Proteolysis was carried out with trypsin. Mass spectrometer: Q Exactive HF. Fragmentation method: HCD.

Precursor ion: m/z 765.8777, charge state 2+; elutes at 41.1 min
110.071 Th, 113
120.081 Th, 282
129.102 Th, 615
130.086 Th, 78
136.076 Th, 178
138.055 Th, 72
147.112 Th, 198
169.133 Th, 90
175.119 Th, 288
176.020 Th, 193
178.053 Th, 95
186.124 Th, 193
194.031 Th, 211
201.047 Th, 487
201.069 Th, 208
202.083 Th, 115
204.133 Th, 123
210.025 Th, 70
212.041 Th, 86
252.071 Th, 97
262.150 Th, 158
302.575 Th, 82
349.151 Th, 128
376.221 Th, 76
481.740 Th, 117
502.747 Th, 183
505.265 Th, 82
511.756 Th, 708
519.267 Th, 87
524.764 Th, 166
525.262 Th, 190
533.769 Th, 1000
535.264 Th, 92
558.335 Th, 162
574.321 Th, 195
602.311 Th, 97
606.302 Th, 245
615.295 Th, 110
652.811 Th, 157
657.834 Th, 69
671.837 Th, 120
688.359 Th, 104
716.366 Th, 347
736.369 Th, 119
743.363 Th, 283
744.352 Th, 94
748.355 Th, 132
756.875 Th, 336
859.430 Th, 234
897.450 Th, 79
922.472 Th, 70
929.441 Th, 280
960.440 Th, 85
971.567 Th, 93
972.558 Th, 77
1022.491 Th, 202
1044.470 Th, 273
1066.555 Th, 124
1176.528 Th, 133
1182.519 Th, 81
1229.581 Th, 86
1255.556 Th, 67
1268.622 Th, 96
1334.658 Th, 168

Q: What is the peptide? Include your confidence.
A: TSLGKDWHSAC[+57.0215]LR 99%

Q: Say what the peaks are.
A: 110.07 imm. H | 175.12 y1+ | 519.27 y4+ | 574.32 a6+ | 602.31 b6+ | 606.30 y5+ | 615.30 y10++ | 671.84 y11++ | 743.36 y6+ | 756.88 prec-H2O++ | 929.44 y7+ | 1044.47 y8+ | 1229.58 y10+

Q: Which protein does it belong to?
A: Cilia- and flagella-associated protein 52 (GEV33_015055, A0A8J6H416), residues 799 to 811; number of other genes with the same peptide: 1.

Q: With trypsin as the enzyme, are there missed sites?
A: 1 left uncut: after K5.

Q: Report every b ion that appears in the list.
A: b6.

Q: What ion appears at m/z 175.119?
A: The ion y1+ gives the peak at m/z 175.119; it corresponds to the last residue (R), charge 1+.